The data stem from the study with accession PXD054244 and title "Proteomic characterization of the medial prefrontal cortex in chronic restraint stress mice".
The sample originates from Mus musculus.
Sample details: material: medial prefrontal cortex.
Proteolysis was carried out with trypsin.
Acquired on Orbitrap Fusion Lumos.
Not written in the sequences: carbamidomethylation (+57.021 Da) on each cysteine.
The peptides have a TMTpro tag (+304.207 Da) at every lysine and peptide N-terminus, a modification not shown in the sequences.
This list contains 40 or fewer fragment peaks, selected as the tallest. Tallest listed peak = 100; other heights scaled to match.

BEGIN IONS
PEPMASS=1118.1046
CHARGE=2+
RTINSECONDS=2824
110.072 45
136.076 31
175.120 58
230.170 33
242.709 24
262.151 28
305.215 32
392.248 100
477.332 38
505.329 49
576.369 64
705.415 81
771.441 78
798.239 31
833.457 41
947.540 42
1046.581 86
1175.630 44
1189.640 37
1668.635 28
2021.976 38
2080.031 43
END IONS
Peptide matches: {"SLAEQNLEFQGPLEISR": "very strong, 99%"}
Mass error: +3.5 ppm | Cleavages seen: 8 of 16 | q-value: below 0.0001 | Measured neutral mass: 2234.195 Da
Peaks accounted for:
y1: 175.120
y2: 262.151
y7: 771.441
y9: 1046.581
b1: 392.248
b2: 505.329
b3: 576.369
b4: 705.415
b8: 1189.640
a2: 477.332
whole tag: 305.215